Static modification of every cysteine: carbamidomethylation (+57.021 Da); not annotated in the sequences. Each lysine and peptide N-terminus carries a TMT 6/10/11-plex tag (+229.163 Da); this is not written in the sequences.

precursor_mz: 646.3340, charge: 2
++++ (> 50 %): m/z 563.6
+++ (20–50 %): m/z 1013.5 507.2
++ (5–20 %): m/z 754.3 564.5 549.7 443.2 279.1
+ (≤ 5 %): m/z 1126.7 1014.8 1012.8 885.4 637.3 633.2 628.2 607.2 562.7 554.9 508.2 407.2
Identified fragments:
279.1  y2
407.2  y3
507.2  b6++
607.2  b3
637.3  p-H2O++
754.3  b4
885.4  b5
1013.5  b6
Rank 1: FTEFMQIF
Match probability: 99%
Modifications: only the fixed ones | Molecular formula: C60[13C]4H91N10[15N]O15S | Precursor mass error: +1.0 ppm | Bond coverage: 4 of 7 | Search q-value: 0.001 | Order not shown by the fragments: F1-E3, I7-F8

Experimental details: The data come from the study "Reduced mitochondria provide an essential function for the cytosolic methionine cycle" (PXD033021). Organism: Paratrimastix pyriformis. For digestion, trypsin was used. Instrument and fragmentation method: Orbitrap Fusion, CID. Fragment masses are of low resolution, good to about 0.5 m/z.